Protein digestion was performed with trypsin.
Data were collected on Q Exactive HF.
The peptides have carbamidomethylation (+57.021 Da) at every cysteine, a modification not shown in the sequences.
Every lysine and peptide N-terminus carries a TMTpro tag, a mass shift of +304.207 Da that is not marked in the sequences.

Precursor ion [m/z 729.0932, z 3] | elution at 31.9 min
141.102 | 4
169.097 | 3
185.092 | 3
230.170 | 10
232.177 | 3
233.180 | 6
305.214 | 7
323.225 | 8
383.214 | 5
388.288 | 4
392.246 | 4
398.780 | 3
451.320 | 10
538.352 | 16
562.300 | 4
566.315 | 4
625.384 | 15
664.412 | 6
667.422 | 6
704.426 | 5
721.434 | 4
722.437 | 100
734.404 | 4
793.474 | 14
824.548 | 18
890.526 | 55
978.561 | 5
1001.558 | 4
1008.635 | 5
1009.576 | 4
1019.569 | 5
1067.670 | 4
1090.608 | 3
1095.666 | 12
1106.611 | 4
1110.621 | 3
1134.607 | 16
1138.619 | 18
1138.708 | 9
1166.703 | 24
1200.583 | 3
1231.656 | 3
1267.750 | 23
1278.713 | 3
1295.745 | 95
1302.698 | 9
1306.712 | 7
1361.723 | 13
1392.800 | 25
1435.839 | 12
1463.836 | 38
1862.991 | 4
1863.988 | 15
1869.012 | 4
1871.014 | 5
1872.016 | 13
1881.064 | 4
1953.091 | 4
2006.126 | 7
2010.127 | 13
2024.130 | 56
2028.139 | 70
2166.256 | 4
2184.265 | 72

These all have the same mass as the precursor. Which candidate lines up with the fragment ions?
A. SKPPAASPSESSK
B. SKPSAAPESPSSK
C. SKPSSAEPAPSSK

Answer: C

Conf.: 99%
Peak annotations: internal-PA-CO (141.102), internal-PA (169.097), internal-PS (185.092), intact tag (305.214), b1 (392.246), y1 (451.320), y2 (538.352), y3 (625.384), y4-H2O (704.426), y4 (722.437), y5 (793.474), b2 (824.548), y6 (890.526), y7-H2O (1001.558), b4 (1008.635), y7 (1019.569), a5 (1067.670), y8 (1090.608), b5 (1095.666), a6 (1138.708), b6 (1166.703), a7 (1267.750), b7-NH3 (1278.713), b7 (1295.745), y11 (1361.723), b8 (1392.800), a9 (1435.839), b9 (1463.836)